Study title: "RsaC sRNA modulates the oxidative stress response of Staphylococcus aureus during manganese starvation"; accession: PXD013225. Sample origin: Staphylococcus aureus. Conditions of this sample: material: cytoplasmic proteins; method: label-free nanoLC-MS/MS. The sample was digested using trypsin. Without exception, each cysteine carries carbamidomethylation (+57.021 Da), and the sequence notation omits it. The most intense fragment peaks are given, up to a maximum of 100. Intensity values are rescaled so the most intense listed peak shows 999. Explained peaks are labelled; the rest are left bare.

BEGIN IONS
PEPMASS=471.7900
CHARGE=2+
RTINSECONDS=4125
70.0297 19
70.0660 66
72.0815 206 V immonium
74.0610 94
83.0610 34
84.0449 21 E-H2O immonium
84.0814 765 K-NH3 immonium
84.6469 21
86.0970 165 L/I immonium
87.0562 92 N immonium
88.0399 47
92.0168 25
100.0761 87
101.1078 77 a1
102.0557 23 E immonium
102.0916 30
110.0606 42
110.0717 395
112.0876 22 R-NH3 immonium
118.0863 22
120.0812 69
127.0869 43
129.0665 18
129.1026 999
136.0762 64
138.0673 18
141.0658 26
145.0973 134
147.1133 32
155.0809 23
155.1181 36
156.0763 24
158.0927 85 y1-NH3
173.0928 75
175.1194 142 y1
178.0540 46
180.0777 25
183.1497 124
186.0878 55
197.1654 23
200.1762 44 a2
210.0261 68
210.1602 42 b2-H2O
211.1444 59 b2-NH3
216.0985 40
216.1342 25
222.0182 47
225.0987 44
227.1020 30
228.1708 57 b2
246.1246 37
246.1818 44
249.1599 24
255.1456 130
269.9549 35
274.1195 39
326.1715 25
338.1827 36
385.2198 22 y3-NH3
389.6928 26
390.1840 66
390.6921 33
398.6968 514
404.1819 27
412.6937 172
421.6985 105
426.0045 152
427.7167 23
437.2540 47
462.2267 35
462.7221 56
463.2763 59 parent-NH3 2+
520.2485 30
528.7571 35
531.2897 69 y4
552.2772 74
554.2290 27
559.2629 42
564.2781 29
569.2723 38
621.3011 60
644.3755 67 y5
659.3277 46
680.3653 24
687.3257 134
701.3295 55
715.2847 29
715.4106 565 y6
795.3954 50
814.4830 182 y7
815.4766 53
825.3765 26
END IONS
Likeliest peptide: KVAIENLR
Match probability: 99%
PTMs: none
Molecular formula: C41H75N13O12
Calculated monoisotopic mass: 941.5658 Da
Explained intensity: 34%
From protein: ATP-dependent 6-phosphofructokinase (pfkA, P65694)
Residues: 83-90
Taxon: Staphylococcus aureus
Order not shown by the fragments: E5-L7